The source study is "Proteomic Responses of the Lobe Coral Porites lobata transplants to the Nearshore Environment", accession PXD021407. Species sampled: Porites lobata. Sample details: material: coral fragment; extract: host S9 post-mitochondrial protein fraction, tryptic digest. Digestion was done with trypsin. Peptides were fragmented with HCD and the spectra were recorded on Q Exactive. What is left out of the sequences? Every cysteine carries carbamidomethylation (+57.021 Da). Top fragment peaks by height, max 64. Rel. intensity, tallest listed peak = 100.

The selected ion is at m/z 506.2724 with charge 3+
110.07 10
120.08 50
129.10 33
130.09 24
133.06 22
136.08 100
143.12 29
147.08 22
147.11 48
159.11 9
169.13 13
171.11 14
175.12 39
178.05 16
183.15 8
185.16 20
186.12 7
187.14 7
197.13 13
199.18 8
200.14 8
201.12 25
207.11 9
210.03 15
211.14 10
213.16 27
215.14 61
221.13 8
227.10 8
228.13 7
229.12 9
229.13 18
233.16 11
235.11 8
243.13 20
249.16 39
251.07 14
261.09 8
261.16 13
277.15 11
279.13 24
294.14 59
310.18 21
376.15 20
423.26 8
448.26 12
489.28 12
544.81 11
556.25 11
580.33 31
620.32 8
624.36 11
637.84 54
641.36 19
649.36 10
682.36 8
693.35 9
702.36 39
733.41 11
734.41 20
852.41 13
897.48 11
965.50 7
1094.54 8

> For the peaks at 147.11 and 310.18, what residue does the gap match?
With a residue mass of 163.06, tyrosine (Y) matches the gap of 163.07.

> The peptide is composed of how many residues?
Peptide length = 13 residues.

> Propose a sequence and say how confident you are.
LEDGRPVTPELYK (prob. 99%)

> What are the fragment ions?
imm. Y 136.08 | a2 215.14 | y11(2+) 637.84 | y1 147.11 | y12(2+) 702.36 | y1-H2O 129.10 | y10(2+) 580.33 | y1-NH3 130.09 | y2-NH3(2+) 147.08 | y2 310.18 | b2 243.13 | y5 649.36 | y12-H2O(2+) 693.35 | b10 1094.54 | y3 423.26 | b9 965.50

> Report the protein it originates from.
malate synthase (PLOB_00011250, A0ABN8NE46), residues 463 to 475.